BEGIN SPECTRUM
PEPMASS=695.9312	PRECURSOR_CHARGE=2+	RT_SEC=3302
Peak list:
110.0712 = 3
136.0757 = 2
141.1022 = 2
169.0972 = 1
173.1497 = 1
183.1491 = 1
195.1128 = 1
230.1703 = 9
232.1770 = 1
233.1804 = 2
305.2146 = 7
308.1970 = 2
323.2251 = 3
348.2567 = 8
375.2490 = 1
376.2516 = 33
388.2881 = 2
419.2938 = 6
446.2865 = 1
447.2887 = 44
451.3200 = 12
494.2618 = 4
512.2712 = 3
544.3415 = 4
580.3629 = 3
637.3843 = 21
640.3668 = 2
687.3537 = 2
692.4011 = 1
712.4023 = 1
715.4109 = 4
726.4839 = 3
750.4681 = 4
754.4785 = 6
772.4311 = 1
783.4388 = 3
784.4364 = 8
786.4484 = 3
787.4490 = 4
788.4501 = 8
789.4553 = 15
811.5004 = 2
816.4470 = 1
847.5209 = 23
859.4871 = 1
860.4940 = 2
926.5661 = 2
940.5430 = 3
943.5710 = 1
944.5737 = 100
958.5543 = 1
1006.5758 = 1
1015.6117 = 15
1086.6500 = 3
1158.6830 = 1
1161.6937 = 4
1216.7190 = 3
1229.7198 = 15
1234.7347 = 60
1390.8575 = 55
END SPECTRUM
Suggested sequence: (+304.21)-AAPPIGEK(+304.21)
Confidence: near certain, 99%
Competing matches: none in contention
Elemental formula: C51[13C]14H109N11[15N]4O17
Precursor error: +0.1 ppm
Share of listed intensity explained: 67%
Bonds covered: 7 of 7
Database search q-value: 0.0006
Source protein: Neuroligin-3 (Nlgn3, Q62889)
Protein positions: 75-82
Termini: one end was not made by the enzyme
Order not fixed by the main ion series: none
Identified fragments: 141.1022 (AP-CO internal), 169.0972 (AP internal), 195.1128 (PP internal), 305.2146 (intact tag), 308.1970 (PPI internal), 348.2567 (a1), 376.2516 (b1), 419.2938 (a2), 447.2887 (b2), 451.3200 (y1), 494.2618 (PPIGE internal), 544.3415 (b3), 580.3629 (y2), 637.3843 (y3), 726.4839 (a5), 750.4681 (y4), 754.4785 (b5), 811.5004 (b6), 847.5209 (y5), 926.5661 (y6-H2O), 940.5430 (b7), 944.5737 (y6), 1015.6117 (y7), 1390.8575 (p)

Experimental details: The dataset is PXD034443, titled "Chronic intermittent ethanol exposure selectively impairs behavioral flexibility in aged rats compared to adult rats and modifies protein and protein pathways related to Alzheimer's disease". The sample under study is from Rattus norvegicus. Digestion protease: trypsin. Data were collected on Q Exactive HF.